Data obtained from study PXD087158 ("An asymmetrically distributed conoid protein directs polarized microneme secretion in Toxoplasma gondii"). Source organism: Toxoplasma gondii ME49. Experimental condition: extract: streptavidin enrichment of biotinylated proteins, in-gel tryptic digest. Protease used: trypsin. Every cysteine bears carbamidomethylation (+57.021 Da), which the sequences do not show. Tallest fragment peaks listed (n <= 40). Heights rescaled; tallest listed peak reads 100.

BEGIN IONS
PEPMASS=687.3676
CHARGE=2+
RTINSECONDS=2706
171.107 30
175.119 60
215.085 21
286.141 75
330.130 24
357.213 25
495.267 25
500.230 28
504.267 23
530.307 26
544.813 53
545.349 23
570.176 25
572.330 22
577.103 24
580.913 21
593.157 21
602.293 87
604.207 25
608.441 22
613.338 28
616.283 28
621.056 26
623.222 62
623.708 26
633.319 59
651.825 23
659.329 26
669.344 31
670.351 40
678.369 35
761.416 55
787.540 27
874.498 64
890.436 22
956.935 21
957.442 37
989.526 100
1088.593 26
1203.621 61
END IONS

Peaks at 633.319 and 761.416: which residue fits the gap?
Measured gap 128.097 versus residue mass 128.095: a match to lysine (K).

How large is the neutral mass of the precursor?
Subtract 1.00728 from the m/z and multiply the result by 2: 1372.721 Da.

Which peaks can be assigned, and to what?
  175.12 y1
  633.32 y5
  761.42 y6
  874.50 y7
  989.53 y8
  495.27 y8++
  1088.59 y9
  1203.62 y10
  286.14 b3
  500.23 b5
  330.13 int(DVD)
  357.21 int(DLK)

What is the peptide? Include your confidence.
AVDVDLKELTDR (99%)